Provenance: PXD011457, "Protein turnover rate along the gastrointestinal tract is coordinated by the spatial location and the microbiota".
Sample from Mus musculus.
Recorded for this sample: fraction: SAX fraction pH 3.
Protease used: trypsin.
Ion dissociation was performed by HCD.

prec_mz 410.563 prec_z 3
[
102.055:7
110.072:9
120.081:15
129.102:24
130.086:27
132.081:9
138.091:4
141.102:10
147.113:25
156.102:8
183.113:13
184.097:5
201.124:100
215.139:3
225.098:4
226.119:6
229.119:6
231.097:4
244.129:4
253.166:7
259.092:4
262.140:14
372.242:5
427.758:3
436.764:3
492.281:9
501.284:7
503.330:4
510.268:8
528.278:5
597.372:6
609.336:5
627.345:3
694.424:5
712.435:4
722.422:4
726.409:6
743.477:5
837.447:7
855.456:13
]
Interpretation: DLEEIRVLDK
How sure: firm
Other contenders: none
PTMs: none
Formula: C53H92N14O19
Calculated mass: 1228.6663 Da
Cleavages seen: 6 of 9
Order taken from the database: D1-L2, I5-V7
Peak assignments: 102.055 is imm(E), 129.102 is y1-H2O+, 130.086 is y1-NH3+, 147.113 is y1+, 201.124 is a2+, 229.119 is b2+, 231.097 is internal EE-CO, 244.129 is y2-H2O+, 259.092 is internal EE, 262.140 is y2+, 372.242 is y6++, 427.758 is y7-H2O++, 436.764 is y7++, 492.281 is y8-H2O++, 501.284 is y8++, 528.278 is internal EEIR, 743.477 is y6+, 837.447 is b7-H2O+, 855.456 is b7+